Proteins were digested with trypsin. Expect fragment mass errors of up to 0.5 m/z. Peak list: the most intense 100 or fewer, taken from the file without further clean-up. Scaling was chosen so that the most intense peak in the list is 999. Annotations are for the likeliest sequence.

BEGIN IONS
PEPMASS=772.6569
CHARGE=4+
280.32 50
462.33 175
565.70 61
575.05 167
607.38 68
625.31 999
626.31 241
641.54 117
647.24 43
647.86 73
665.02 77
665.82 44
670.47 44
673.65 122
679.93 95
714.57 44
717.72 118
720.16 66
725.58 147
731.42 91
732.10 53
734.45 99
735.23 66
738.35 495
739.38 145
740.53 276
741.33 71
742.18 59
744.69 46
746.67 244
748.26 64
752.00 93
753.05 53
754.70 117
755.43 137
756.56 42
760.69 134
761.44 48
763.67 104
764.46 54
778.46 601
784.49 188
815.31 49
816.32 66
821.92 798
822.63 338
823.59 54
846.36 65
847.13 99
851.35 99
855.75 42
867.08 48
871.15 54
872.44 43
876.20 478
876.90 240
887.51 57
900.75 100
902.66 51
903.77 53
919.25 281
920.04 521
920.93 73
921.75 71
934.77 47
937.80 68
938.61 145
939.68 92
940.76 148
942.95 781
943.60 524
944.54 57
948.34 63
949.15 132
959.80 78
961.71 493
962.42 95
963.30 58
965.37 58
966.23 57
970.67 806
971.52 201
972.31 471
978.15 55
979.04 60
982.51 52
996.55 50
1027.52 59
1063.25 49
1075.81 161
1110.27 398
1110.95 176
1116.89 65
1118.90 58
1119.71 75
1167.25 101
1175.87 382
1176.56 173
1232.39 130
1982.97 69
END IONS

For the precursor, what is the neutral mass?
In daltons, 3086.598, from (m/z − 1.00728) × 4.

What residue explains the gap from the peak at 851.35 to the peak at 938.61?
The gap amounts to 87.26; the matching residue is serine (S) at residue mass 87.03.

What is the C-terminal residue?
Arginine (R)

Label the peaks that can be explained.
y4: 462.33
y5: 625.31
y6: 738.35
y7: 851.35
y8: 938.61
y10^2+: 575.05
y13^2+: 755.43
y19^2+: 1116.89
b12^2+: 647.86
b15^2+: 846.36
b16^2+: 920.04
b17^2+: 970.67
b18^3+: 679.93
b19^2+: 1075.81
b19^3+: 717.72
b21^2+: 1175.87
b21^3+: 784.49
b22^2+: 1232.39
b22^3+: 821.92
b23^3+: 876.20
b25^3+: 942.95
b26^3+: 972.31
y5-H2O: 607.38
b17-H2O^2+: 961.71
b20-H2O^2+: 1110.27
b20^3+ or y13-H2O^2+: 746.67
y5 isotope: 626.31
y6 isotope: 739.38
y8 isotope: 939.68

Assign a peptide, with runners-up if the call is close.
AHIHDPNAPELVHFLFTPLSLIYEASR
Probability: 0.99
Other possibilities: none in contention

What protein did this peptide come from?
SH3 domain-containing protein (A0A8W8NMK0), residues 398 to 424 (shared; other genes: 3).

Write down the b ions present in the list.
b12, b15, b16, b17, b18, b19, b21, b22, b23, b25 and b26.

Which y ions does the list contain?
y4, y5, y6, y7, y8, y10, y13 and y19.